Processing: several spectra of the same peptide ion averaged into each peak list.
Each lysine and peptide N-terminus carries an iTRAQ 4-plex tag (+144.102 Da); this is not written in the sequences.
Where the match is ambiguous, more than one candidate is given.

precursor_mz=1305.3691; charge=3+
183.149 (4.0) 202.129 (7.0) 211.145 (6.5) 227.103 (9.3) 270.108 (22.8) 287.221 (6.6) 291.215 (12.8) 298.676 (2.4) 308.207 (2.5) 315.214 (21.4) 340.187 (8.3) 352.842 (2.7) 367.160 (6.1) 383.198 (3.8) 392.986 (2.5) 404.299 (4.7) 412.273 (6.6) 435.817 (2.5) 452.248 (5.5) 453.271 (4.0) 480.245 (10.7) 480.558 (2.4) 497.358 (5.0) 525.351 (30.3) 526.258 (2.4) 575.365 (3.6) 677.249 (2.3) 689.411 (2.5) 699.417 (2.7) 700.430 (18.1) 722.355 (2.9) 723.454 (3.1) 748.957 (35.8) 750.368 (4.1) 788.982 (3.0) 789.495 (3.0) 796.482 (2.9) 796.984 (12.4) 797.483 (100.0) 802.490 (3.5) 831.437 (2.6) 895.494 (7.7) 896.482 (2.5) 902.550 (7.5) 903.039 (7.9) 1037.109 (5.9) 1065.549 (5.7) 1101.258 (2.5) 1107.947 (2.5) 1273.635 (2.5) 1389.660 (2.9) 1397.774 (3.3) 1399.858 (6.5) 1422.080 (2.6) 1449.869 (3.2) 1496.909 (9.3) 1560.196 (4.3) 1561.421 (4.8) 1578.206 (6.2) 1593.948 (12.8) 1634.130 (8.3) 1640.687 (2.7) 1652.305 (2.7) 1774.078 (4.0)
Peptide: GIPLPTGDTS[+79.9663]PEPELLPGDPLPPPKEVINGNIK
How sure: 85%
Next best: GIPLPTGDT[+79.9663]SPEPELLPGDPLPPPKEVINGNIK, probability 10%
The site of the modification is ambiguous.
Cleavages seen: 17 of 32
Protein match: Eukaryotic translation initiation factor 3 subunit G (Eif3g, Q9Z1D1)
Protein's organism: Mus musculus
Residues whose order the peaks leave open: P5-T6, G7-D8, T9-E12, P13-L16, P17-D19, P20-L21, P24-V27, G30-N31
What each peak is, assuming the first: 797.483 [y12++], 748.957 [y11++], 525.351 [b4], 270.108 [internal PGD], 315.214 [b2], 700.430 [y10++], 1593.948 [y12], 291.215 [y1], 480.245 [internal PGDPL], 1496.909 [y11], 227.103 [internal PE], 340.187 [internal PEL], 903.039 [y14++ M+1], 895.494 [b8], 902.550 [y14++], 202.129 [b1], 287.221 [a2], 412.273 [b3], 211.145 [internal IP], 1399.858 [y10], 367.160 [internal PGDP], 1037.109 [y17++], 497.358 [a4], 404.299 [y2], 183.149 [internal IP-CO], 453.271 [internal PELL], 383.198 [internal LPGD], 575.365 [y4], 802.490 [y6], 723.454 [b6], 788.982 [y12-NH3++], 789.495 [y12-NH3++ M+1], 1389.660 [b12], 896.482 [b8 M+1], 689.411 [y5]

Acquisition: The sample under study is from Mus musculus. Fragmentation technique: HCD.